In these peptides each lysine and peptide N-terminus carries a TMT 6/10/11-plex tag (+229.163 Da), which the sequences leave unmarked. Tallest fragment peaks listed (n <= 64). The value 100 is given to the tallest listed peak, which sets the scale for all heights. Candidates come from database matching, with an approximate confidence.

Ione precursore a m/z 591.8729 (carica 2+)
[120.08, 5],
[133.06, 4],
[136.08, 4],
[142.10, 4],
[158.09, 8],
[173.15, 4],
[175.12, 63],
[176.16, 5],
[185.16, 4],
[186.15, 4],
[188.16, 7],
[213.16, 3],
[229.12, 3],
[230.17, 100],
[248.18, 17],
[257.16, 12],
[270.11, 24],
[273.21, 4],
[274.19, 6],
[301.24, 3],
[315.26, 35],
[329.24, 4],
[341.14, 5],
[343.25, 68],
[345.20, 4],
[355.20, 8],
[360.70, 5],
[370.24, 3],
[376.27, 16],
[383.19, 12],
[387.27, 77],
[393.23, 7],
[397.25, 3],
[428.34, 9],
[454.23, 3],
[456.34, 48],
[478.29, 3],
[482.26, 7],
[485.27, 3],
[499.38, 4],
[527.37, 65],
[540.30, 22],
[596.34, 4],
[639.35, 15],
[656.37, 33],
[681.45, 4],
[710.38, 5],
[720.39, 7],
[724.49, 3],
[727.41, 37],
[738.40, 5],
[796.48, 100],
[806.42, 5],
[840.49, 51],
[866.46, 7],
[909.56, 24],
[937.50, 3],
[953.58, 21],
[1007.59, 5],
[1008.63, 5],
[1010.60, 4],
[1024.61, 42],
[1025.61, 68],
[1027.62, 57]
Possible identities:
- LIAPGDIVR 99%
Mods: only the fixed ones | Chemical formula: C51[13C]4H96N13[15N]O14 | Error: -1.9 ppm | Share of listed intensity explained: 70% | Cleavages seen: 7 of 8 | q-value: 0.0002 | Species: Drosophila melanogaster | Neutral mass: 1181.731 Da | Residues whose order the peaks leave open: P4-G5
Annotation: 158.09 -> y1-NH3, 175.12 -> y1, 185.16 -> int. IV-CO, 213.16 -> int. IV, 229.12 -> int. DI, 230.17 -> tag ion, 257.16 -> y2-NH3, 270.11 -> int. PGD, 274.19 -> y2, 315.26 -> a1, 341.14 -> int. APGD, 343.25 -> b1, 370.24 -> y3-NH3, 383.19 -> int. PGDI, 387.27 -> y3, 428.34 -> a2, 456.34 -> b2, 482.26 -> int. PGDIV, 485.27 -> y4-NH3, 499.38 -> a3, 527.37 -> b3, 639.35 -> y6-NH3, 656.37 -> y6, 681.45 -> b5, 710.38 -> y7-NH3, 727.41 -> y7, 796.48 -> b6, 840.49 -> y8, 909.56 -> b7, 1008.63 -> b8

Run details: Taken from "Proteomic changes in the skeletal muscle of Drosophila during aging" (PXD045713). Sample source (organism): Drosophila melanogaster. Conditions of this sample: run type: fraction series; strain: w1118; material: thorax (skeletal muscle), male; mixed conditions: age 1 week and 8 weeks; fraction: 1. The protein sample was treated with trypsin for digestion. Spectra were acquired by HCD fragmentation; the instrument was Orbitrap Fusion.